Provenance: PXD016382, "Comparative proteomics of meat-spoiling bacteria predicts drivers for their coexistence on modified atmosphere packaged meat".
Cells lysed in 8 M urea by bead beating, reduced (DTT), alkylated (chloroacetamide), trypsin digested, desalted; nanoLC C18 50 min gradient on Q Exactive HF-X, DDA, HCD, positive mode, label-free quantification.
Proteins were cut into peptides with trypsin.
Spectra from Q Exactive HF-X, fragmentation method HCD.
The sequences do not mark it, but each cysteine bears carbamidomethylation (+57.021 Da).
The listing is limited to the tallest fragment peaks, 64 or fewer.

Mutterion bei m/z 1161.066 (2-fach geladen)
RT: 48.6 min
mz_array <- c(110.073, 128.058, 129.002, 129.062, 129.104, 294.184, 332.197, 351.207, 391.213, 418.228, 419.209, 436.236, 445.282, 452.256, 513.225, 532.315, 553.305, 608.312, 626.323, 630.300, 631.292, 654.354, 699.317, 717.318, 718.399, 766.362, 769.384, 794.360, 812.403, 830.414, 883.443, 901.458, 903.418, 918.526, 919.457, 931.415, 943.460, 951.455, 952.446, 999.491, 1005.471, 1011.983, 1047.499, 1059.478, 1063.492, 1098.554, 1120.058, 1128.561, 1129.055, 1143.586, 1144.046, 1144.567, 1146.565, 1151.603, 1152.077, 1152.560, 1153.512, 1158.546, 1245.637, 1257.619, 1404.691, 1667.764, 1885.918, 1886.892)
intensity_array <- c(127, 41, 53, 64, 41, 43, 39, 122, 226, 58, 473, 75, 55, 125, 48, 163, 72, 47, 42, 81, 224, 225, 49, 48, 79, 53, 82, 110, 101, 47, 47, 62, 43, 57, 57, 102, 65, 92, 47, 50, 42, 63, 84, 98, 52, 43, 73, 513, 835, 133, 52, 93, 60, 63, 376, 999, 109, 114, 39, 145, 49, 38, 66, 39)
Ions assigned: y2 +FK at 294.184; y3 +G at 351.207; y4 +T at 452.256; y5 +T at 553.305; y6 +T at 654.354; y7 +D at 769.384; y9 +FM at 1047.499; y10 +V at 1146.565; y11 +V at 1245.637; y16 at 1885.918; y16++ at 943.460; y17++ +H at 1011.983; b4 at 436.236; y1-H2O at 129.104; y10-H2O at 1128.561; b4-H2O at 418.228; b4-NH3 at 419.209; b6-H2O at 630.300; b6-NH3 at 631.292; b7-NH3 at 794.360; b8-NH3 at 931.415; b9-NH3 at 1059.478; b10-NH3 at 1158.546; b11-NH3 at 1257.619; b12-NH3 at 1404.691; b18-H2O++ at 1005.471; parent-H2O++ at 1152.077; parent-NH3++ at 1152.560; imm H at 110.073
Best candidate: QGIHPDYHQVVFMDTTTGFK (confidence 0.99)
Formula: C105H153N27O31S; Calculated mass: 2320.0947 Da; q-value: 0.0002; Protein's organism: Carnobacterium maltaromaticum; Precursor neutral mass: 2320.117 Da